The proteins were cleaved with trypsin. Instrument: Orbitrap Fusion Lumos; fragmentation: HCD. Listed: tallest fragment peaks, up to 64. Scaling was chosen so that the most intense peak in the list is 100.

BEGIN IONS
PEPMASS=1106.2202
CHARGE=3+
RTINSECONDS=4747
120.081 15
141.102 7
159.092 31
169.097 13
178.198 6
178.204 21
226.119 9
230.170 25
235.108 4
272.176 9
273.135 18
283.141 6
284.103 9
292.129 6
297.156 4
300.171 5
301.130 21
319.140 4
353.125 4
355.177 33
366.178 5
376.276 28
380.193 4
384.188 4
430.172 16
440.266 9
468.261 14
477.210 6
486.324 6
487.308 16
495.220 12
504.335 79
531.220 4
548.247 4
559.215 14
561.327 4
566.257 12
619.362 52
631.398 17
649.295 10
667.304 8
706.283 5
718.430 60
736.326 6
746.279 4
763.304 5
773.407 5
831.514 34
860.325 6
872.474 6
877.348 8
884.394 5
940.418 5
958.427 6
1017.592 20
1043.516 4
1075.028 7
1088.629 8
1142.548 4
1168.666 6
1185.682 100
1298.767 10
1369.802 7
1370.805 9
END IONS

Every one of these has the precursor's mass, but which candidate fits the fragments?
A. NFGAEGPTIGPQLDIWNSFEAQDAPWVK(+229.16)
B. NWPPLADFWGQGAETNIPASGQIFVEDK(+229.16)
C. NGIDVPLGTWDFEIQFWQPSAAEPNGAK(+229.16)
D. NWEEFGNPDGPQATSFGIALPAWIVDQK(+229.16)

D, peptide NWEEFGNPDGPQATSFGIALPAWIVDQK(+229.16).

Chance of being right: 0.99
Matched peaks:
376.276 y1
504.335 y2
619.362 y3
718.430 y4
831.514 y5
1017.592 y6
1088.629 y7
1185.682 y8
1298.767 y9
1369.802 y10
301.130 b2
430.172 b3
559.215 b4
706.283 b5
763.304 b6
877.348 b7
486.324 y2-H2O
487.308 y2-NH3
1168.666 y8-NH3
284.103 b2-NH3
746.279 b6-NH3
860.325 b7-NH3
273.135 a2
531.220 a4
141.102 internal-PA-CO
169.097 internal-PA
226.119 internal-PQ
235.108 internal-SF
272.176 internal-WI-CO
283.141 internal-GPQ
292.129 internal-SFG
297.156 internal-PQA
300.171 internal-WI
319.140 internal-FGN
355.177 internal-PAW
468.261 internal-LPAW
495.220 internal-PDGPQ
566.257 internal-PDGPQA
120.081 immonium F
159.092 immonium W
230.170 cleaved tag
1370.805 y10 13C